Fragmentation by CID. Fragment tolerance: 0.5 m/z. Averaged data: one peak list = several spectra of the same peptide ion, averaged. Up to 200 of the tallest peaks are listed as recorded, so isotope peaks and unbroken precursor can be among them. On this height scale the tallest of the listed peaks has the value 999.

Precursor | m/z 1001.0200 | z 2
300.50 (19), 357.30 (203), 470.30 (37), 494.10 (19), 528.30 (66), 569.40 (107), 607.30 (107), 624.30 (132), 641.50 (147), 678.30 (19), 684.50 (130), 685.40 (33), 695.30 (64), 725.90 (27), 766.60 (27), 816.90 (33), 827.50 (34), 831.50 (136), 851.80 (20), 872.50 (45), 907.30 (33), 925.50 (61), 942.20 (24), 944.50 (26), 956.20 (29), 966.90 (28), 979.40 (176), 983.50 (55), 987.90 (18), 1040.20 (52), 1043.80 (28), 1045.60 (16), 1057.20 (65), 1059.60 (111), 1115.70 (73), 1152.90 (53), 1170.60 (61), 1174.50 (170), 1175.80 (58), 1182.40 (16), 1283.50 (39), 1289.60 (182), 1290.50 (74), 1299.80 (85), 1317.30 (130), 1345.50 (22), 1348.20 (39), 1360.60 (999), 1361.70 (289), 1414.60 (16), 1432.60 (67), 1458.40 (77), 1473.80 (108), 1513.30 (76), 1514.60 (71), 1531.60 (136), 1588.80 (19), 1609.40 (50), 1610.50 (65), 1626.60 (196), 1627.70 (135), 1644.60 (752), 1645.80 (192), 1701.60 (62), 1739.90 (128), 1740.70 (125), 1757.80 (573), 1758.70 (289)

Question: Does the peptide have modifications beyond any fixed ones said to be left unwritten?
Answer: Modifications to report: none.

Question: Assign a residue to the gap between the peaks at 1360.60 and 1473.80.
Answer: With a residue mass of 113.08, leucine or isoleucine (L/I) matches the gap of 113.20.

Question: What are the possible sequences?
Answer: IWNNIADDDLFDVILPK
Probability correct: 99%
Other contenders: n/a

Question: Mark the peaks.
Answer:
y3	357.30
y4	470.30
b4	528.30
y5	569.40
b5-NH3	624.30
b5	641.50
y6	684.50
y6 isotope	685.40
b6-NH3	695.30
b7	827.50
y7	831.50
b8-NH3	925.50
b8	942.20
y9	1059.60
b10	1170.60
y10	1174.50
y11	1289.60
y11 isotope	1290.50
b11	1317.30
y12	1360.60
y12 isotope	1361.70
b12-H2O	1414.60
b12	1432.60
y13	1473.80
b13-NH3	1514.60
b13	1531.60
b14-H2O	1626.60
b14	1644.60
b15-H2O	1739.90
b15	1757.80
b15 isotope	1758.70

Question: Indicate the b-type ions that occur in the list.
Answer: b4, b5, b7, b8, b10, b11, b12, b13, b14 and b15.